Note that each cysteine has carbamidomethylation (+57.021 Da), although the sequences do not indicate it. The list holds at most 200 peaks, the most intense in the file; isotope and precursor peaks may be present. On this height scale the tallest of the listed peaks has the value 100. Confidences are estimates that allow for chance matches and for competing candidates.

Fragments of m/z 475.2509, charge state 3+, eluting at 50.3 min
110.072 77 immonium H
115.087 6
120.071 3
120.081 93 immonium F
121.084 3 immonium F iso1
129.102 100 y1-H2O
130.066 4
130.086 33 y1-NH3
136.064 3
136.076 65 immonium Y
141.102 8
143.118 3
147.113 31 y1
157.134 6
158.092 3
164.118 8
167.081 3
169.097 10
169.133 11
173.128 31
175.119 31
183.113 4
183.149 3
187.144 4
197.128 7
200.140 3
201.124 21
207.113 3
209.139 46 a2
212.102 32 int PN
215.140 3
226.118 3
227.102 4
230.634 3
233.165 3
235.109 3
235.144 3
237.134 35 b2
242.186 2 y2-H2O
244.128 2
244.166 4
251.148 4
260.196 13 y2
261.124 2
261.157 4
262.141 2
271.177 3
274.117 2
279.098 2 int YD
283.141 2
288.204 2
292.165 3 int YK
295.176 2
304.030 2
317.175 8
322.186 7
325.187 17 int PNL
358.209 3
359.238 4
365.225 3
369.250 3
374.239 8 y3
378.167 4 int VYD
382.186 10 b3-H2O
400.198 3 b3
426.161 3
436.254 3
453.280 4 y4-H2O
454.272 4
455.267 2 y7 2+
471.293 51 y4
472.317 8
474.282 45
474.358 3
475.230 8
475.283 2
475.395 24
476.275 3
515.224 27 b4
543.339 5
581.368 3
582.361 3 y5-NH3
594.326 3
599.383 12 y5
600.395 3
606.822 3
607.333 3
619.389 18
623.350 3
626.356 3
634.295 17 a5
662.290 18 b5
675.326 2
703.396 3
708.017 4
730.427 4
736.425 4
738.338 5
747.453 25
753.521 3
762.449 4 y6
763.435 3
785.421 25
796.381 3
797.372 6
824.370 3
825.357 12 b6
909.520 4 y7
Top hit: HVYDFYKPNLK (confidence 99%)
Molecular formula: C69H98N16O17 | Calculated mass: 1422.7296 Da | Bonds covered: 9 of 10 | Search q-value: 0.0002 | Protein: Hydroxymethylglutaryl-CoA synthase (413763, A0A7M7TFI5) | Location: 189-199 | Protein's organism: Apis mellifera | Residues whose order the peaks leave open: H1-V2

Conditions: Sample from Apis mellifera. Proteolytic enzyme: trypsin. Instrument = Q Exactive.